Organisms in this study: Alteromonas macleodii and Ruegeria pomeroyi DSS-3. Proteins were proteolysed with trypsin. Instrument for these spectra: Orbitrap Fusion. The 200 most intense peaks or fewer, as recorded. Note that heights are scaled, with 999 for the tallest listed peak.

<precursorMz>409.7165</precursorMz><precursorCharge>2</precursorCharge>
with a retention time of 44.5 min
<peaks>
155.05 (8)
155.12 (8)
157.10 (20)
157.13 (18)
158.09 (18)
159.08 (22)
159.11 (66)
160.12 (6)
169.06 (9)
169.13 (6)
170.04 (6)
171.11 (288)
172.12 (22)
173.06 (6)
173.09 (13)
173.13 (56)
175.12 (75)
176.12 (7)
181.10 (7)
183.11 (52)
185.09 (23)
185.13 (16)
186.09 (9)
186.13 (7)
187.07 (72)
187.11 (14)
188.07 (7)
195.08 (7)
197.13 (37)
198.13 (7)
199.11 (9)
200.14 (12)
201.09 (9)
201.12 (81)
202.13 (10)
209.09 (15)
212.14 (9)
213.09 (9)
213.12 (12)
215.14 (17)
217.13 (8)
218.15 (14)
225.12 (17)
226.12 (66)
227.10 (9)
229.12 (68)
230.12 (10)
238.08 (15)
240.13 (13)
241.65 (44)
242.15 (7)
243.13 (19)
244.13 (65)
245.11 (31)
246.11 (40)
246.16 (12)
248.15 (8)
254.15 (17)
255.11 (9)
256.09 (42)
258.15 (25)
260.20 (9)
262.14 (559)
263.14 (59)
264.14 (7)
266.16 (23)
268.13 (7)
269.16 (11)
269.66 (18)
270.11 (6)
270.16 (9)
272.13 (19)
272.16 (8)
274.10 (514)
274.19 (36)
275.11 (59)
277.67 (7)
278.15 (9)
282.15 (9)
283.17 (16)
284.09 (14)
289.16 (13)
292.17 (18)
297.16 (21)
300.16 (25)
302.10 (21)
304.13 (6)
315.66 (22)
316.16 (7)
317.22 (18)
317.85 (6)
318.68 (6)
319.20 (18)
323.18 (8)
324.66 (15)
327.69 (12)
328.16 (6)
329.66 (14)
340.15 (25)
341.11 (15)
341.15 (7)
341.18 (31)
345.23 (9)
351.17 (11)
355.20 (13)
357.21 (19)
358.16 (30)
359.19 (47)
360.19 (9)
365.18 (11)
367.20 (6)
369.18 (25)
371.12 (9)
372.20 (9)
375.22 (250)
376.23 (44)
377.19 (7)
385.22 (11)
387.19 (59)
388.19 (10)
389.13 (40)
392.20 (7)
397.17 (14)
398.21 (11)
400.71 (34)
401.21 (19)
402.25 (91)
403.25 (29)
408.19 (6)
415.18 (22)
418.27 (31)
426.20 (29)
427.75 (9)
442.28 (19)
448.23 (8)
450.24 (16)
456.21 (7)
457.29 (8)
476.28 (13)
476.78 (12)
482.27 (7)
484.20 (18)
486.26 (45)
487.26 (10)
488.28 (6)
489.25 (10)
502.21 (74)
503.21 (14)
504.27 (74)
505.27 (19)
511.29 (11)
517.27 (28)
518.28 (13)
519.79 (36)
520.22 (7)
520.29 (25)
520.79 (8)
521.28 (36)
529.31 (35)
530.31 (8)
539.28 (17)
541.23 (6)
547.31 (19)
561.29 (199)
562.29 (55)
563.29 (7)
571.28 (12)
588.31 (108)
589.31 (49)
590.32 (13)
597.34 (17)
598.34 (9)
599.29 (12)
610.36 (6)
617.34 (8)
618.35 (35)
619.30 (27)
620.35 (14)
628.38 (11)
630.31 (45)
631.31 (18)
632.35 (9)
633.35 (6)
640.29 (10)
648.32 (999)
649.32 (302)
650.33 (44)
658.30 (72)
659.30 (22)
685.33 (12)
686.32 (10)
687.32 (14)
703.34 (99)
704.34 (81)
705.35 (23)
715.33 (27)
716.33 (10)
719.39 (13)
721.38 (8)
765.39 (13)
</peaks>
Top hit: GLSGEIDK, confident
Elemental formula: C34H59N9O14
Precursor error: +0.4 ppm
Explained intensity: 63%
Backbone bonds with an ion: 5 of 7
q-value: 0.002
Protein match: Ferric iron ABC transporter, periplasmic ferric iron-binding protein (SPO3287, Q5LNC5)
Location: 242-249
Measured neutral mass: 817.418 Da
Order taken from the database: G1-L2, D7-K8
Annotation: internal GE-28 (159.08), internal GE-18 (169.06), b2 (171.11), b2 iso1 (172.12), internal LS-28 (173.13), internal LS-18 (183.11), internal GE (187.07), internal GE iso1 (188.07), internal LS (201.12), internal LS iso1 (202.13), internal EI-28 (215.14), internal EI-18 (225.12), internal ID (229.12), internal ID iso1 (230.12), b3-18 (240.13), internal EI (243.13), y2-18 (244.13), y2-17 (245.11), internal SGE-18 (256.09), b3 (258.15), y2 (262.14), y2 iso1 (263.14), y2 iso2 (264.14), internal SGE (274.10), internal SGE iso1 (275.11), internal GEI-18 (282.15), internal GEI (300.16), y6-18^2+ (315.66), y6-18^2+ iso1 (316.16), y6^2+ (324.66), internal EID-18 (340.15), y3-18 (357.21), internal EID (358.16), y7-18^2+ (372.20), y3 (375.22), y3 iso1 (376.23), internal LSGE (387.19), internal LSGE iso1 (388.19), parent-18^2+ (400.71), parent-18^2+ iso1 (401.21), internal GEID (415.18), b5-18 (426.20), y4-18 (486.26), y4-18 iso1 (487.26), y4 (504.27), y4 iso1 (505.27), b6-18 (539.28), y5 (561.29), y5 iso1 (562.29), y5 iso2 (563.29), y6-18 (630.31), y6-18 iso1 (631.31), y6 (648.32), y6 iso1 (649.32), y6 iso2 (650.33)
Another precursor seems to contribute: VKPSPTVAMTAK, charge 3, m/z 410.57; its peaks: y2 (218.15), y3 (319.20), y4 (450.24), y5 (521.28), b6 (610.36), y6 (620.35)